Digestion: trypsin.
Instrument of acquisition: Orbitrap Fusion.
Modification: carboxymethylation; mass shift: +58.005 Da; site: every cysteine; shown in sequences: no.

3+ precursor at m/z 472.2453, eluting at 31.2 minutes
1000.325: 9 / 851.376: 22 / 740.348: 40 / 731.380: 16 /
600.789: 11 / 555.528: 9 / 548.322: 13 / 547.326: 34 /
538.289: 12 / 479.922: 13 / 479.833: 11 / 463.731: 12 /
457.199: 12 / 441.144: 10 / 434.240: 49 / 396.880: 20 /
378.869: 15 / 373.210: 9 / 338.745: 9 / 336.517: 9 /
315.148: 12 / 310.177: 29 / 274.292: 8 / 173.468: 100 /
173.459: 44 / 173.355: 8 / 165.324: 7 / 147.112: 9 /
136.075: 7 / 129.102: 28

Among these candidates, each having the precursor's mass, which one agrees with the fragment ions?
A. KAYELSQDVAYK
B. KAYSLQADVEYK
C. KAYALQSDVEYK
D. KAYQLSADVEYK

KAYALQSDVEYK, listed as C. The b and y ions that match come to 2 for A, 3 for B, 6 for C and 3 for D.

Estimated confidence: 99%
Ion assignments: 147.112 -> y1, 310.177 -> y2, 538.289 -> y4, 740.348 -> y6, 434.240 -> b4, 547.326 -> b5, 129.102 -> y1-H2O, 851.376 -> y7-NH3, 136.075 -> Y immonium